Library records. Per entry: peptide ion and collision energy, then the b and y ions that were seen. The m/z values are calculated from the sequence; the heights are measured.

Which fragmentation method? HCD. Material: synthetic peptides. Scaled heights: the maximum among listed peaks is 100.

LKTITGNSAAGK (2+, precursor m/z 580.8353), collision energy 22
{1014.5579, 2} b11 | {957.5364, 2} b10 | {919.4843, 100} y10 | {818.4366, 20} y9 | {705.3526, 30} y8 | {604.3049, 17} y7 | {557.3657, 9} b5 | {524.2933, 15} y11^2+
{456.3181, 10} b4 | {343.2340, 11} b3 | {275.1714, 1} y3 | {242.1863, 59} b2 | {204.1343, 5} y2

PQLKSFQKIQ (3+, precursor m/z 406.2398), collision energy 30
{957.5516, 5} b8 | {878.5094, 12} y7 | {829.4567, 7} b7 | {750.4145, 26} y6 | {663.3824, 14} y5 | {560.3297, 15} y9^2+ | {554.3297, 4} b5 | {535.8215, 8} b9^2+
{516.3140, 29} y4 | {496.3004, 22} y8^2+ | {479.2794, 23} b8^2+ | {467.2976, 10} b4 | {439.7584, 22} y7^2+ | {415.2320, 5} b7^2+ | {388.2554, 33} y3 | {351.2027, 5} b6^2+
{339.2027, 29} b3 | {332.1949, 6} y5^2+ | {277.6685, 9} b5^2+ | {260.1605, 25} y2 | {258.6606, 2} y4^2+ | {226.1186, 74} b2 | {147.0764, 100} y1

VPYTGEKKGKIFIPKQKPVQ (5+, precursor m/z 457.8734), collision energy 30
{1084.6514, 5} y9 | {937.5829, 3} y8 | {824.4988, 72} y7 | {755.9771, 8} y13^2+ | {731.4268, 6} b13^2+ | {729.4280, 6} y19^3+ | {727.4461, 12} y6 | {697.0771, 49} y18^3+
{691.9296, 17} y12^2+ | {680.7383, 18} b18^3+ | {648.3874, 9} b17^3+ | {642.7227, 82} y17^3+ | {609.0401, 18} y16^3+ | {601.3506, 6} b11^2+ | {599.3511, 37} y5 | {547.0188, 17} y14^3+
{544.8086, 5} b10^2+ | {542.8293, 26} y9^2+ | {504.3204, 14} y13^3+ | {487.9536, 5} b13^3+ | {471.2926, 17} y4 | {469.2951, 9} y8^2+ | {412.7531, 80} y7^2+ | {364.2267, 3} y6^2+
{343.1976, 32} y3 | {300.1792, 2} y5^2+ | {246.1448, 6} y2 | {236.1499, 2} y4^2+ | {197.1284, 14} b2 | {147.0764, 100} y1

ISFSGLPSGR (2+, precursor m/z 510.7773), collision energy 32
{907.4632, 78} y9 | {820.4312, 77} y8 | {673.3628, 98} y7 | {586.3307, 73} y6 | {529.3093, 13} y5 | {492.2453, 5} b5 | {416.2252, 100} y4 | {410.7192, 2} y8^2+
{348.1918, 1} b3 | {319.1725, 3} y3 | {201.1234, 25} b2 | {175.1190, 9} y1

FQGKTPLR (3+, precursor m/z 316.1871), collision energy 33
{671.4199, 6} y6 | {614.3984, 6} y5 | {486.3035, 31} y4 | {385.2558, 100} y3 | {333.1557, 2} b3 | {288.2030, 26} y2 | {276.1343, 5} b2 | {193.1315, 14} y3^2+
{175.1190, 52} y1

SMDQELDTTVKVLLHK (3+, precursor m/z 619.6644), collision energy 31
{1266.7780, 5} y11 | {1153.6940, 16} y10 | {1038.6670, 7} y9 | {937.6193, 7} y8 | {819.9567, 100} y14^2+ | {762.4432, 22} y13^2+ | {737.5032, 19} y6 | {698.4139, 38} y12^2+
{633.8926, 26} y11^2+ | {609.4083, 12} y5 | {577.3506, 13} y10^2+ | {519.8372, 11} y9^2+ | {510.3398, 6} y4 | {397.2558, 5} y3 | {334.1067, 6} b3 | {284.1717, 19} y2
{219.0798, 28} b2 | {147.1128, 22} y1

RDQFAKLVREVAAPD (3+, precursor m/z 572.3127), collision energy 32
{969.5364, 2} y9 | {856.4523, 1} y8 | {746.3944, 1} b6 | {742.9202, 100} b13^2+ | {707.4017, 25} b12^2+ | {671.8831, 4} b11^2+ | {622.3489, 3} b10^2+ | {618.2994, 3} b5
{557.8276, 2} b9^2+ | {547.2623, 1} b4 | {400.1939, 1} b3 | {302.1347, 4} y3 | {272.1353, 2} b2 | {231.0975, 66} y2 | {134.0448, 1} y1